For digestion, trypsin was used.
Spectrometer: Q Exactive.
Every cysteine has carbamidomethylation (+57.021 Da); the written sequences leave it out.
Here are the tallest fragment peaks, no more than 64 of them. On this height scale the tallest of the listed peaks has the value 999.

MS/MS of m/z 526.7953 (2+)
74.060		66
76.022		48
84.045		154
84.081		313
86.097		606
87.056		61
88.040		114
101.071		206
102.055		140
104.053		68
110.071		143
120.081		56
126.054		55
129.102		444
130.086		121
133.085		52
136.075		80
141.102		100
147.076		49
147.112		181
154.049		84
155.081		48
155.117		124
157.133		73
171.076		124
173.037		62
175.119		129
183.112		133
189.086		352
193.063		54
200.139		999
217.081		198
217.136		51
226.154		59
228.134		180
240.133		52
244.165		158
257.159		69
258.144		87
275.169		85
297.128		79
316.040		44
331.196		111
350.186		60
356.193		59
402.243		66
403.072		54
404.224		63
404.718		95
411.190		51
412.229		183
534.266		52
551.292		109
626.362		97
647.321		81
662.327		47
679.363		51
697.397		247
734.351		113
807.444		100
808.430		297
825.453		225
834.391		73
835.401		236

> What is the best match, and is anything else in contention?
NIQATLHQK - 0.99

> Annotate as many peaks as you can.
a2 (200.14), imm(L/I) (86.10), y1-H2O (129.10), imm(K-NH3) (84.08), y7-NH3 (808.43), y6 (697.40), y7 (825.45), imm(Q) (101.07), y3 (412.23), y1 (147.11), b2 (228.13), imm(Q-NH3) (84.05), imm(H) (110.07), y1-NH3 (130.09), y7-H2O (807.44), y5 (626.36), y7-NH3^2+ (404.72), y2-NH3 (258.14), y2 (275.17), y2-H2O (257.16), imm(T) (74.06), y7-H2O^2+ (404.22), a1 (87.06), b3 (356.19)

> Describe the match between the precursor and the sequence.
Taking 526.7960 as the calculated m/z, the error equals -1.3 ppm.